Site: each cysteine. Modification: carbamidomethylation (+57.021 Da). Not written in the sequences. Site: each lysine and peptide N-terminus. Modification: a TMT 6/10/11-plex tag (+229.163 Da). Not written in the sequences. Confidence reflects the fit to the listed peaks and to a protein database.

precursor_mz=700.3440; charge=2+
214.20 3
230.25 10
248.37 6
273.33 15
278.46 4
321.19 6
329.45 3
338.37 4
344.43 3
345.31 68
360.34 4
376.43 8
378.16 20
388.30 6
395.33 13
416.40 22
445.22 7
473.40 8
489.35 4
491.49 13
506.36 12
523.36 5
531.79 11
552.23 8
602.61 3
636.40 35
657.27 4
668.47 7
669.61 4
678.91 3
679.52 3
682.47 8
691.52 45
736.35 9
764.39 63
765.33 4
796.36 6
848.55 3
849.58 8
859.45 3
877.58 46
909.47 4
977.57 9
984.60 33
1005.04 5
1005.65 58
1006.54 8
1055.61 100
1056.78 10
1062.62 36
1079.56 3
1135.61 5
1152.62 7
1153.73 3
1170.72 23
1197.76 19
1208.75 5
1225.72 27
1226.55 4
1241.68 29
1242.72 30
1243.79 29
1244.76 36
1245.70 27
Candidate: DAGM(diox)QLQGYR (0.70); something unlisted (0.30)
Measured neutral mass: 1398.673 Da
Fragment assignments:
214.20 3 none
230.25 10 none
248.37 6 none
273.33 15 none
278.46 4 none
321.19 6 y2-NH3
329.45 3 none
338.37 4 y2
344.43 3 none
345.31 68 b1
360.34 4 none
376.43 8 none
378.16 20 none
388.30 6 a2
395.33 13 y3
416.40 22 b2
445.22 7 none
473.40 8 b3
489.35 4 none
491.49 13 none
506.36 12 y4-NH3
523.36 5 y4
531.79 11 none
552.23 8 none
602.61 3 none
636.40 35 b4 or y5
657.27 4 none
668.47 7 none
669.61 4 none
678.91 3 none
679.52 3 none
682.47 8 none
691.52 45 precursor-H2O 2+
736.35 9 none
764.39 63 y6 or b5
765.33 4 none
796.36 6 none
848.55 3 none
849.58 8 a6
859.45 3 b6-H2O
877.58 46 b6
909.47 4 none
977.57 9 a7
984.60 33 y8
1005.04 5 none
1005.65 58 b7
1006.54 8 b7 iso1
1055.61 100 y9
1056.78 10 y9 iso1
1062.62 36 b8
1079.56 3 none
1135.61 5 none
1152.62 7 none
1153.73 3 none
1170.72 23 none
1197.76 19 none
1208.75 5 b9-NH3
1225.72 27 b9
1226.55 4 b9 iso1
1241.68 29 none
1242.72 30 none
1243.79 29 none
1244.76 36 none
1245.70 27 none

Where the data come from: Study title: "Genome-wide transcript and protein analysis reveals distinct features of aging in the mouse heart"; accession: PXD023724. Organism(s): Mus musculus. Cross-sectional aging study of hearts from genetically diverse Diversity Outbred mice at 6, 12 and 18 months of age, combining transcriptome and TMT proteome data to find age-related changes and genetic loci modulating them. Ten mice of mixed age and sex were labelled per TMT 10-plex batch, and each batch was fractionated. Sample conditions: strain: Diversity Outbred; material: heart; mixed in run: 10 mice of ages 6, 12 and 18 months, both sexes. Proteins were digested with trypsin. Fragmentation by CID; spectra measured on Orbitrap Fusion. Fragments were measured at unit resolution, so match them within 0.5 m/z.